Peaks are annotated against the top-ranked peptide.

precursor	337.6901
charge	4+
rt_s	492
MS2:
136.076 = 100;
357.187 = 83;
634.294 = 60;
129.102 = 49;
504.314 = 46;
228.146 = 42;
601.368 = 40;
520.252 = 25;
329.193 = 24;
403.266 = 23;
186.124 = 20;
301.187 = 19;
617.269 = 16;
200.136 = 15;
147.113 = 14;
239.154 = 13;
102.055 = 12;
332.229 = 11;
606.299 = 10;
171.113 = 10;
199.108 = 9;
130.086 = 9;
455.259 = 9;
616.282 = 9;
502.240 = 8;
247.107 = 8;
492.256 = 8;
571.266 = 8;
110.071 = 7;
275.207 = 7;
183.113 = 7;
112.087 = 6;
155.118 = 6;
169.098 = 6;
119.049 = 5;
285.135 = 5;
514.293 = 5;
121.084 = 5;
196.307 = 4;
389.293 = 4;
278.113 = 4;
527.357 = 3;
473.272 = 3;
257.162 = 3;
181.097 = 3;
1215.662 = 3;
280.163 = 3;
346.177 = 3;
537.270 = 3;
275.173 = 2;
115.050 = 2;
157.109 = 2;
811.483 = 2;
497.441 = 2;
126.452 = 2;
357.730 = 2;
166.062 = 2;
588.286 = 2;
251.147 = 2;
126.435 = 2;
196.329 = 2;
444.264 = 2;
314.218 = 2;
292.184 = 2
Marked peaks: 102.055 imm. E, 112.087 imm. R-NH3, 129.102 y(1)-H2O, 130.086 y(1)-NH3, 136.076 imm. Y, 147.113 y(1), 171.113 int(PT-CO), 181.097 int(PT-H2O), 186.124 int(GK), 199.108 int(PT), 228.146 b(2), 257.162 int(AGK), 275.207 y(2), 278.113 int(YN), 292.184 y(6)-H2O^2+, 301.187 y(6)^2+, 314.218 y(3)-H2O, 329.193 a(3), 332.229 y(3), 357.187 b(3), 357.730 y(7)^2+, 403.266 y(4), 455.259 int(PTAGK), 492.256 a(4), 502.240 b(4)-H2O, 504.314 y(5), 520.252 b(4), 537.270 b(10)^2+, 601.368 y(6), 606.299 a(5), 616.282 b(5)-H2O, 617.269 b(5)-NH3, 634.294 b(5)
Likeliest peptide: RAEYNLPTAGKK (0.99)
Modified residues: none
Molecular formula: C59H98N18O18
Mass error: +0.5 ppm
Explained intensity: 83%
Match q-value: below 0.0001
From protein: Glutamate synthase [NADH] (SMACR_02431, A0A8S8ZNE8)
Protein's organism: Sordaria macrospora

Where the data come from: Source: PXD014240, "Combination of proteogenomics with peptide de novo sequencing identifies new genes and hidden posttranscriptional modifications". Organism of origin: Sordaria macrospora. Sample details: strain: R19027 (wild type); genotype: wild type; genome: PRJNA391581; material: mycelium; time: 7 days; medium: BMM liquid medium; method: trypsin digestion, pH 8. Digestion was done with trypsin.